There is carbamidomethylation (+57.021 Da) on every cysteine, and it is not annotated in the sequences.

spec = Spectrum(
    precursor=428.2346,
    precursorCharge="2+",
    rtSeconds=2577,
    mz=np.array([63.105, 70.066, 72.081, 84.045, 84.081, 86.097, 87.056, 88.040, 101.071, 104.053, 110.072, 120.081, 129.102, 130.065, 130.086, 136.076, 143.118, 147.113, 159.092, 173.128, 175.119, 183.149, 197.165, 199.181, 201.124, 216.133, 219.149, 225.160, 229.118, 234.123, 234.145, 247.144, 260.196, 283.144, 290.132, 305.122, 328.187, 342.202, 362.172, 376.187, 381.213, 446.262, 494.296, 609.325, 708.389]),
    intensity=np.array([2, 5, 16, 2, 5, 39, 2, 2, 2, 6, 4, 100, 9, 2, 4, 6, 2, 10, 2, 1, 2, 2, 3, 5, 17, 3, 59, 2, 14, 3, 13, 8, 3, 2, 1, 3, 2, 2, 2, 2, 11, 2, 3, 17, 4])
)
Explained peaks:
imm(F)	120.081
a(2)+	219.149
imm(L/I)	86.097
y(5)+	609.325
internal-DI-CO	201.124
imm(V)	72.081
internal-DI	229.118
y(2)+	234.145
y(3)+	381.213
y(1)+	147.113
y(1)-H2O+	129.102
b(2)+	247.144
imm(K-NH3)	84.081
y(6)+	708.389
y(1)-NH3+	130.086
y(4)+	494.296
y(2)-H2O+	216.133
internal-DIF	376.187
b(3)+	362.172
imm(D)	88.040
internal-VDI	328.187
Peptide candidates:
- FVDIFSK (confidence 0.99)
Precursor mass error: +1.0 ppm | Matched intensity: 84% | Protein: Glutathione S-transferase (PSYICH_LOCUS8846, A0A9P0GFW6) | Location: 206-212 | Taxon: Psylliodes chrysocephalus

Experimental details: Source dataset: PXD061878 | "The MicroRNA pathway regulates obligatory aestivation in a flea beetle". Taxonomy: Psylliodes chrysocephalus. Conditions of this sample: material: whole body, adult females (pool of 4). Cleavage enzyme: trypsin. MS2 spectra: HCD, acquired on Q Exactive.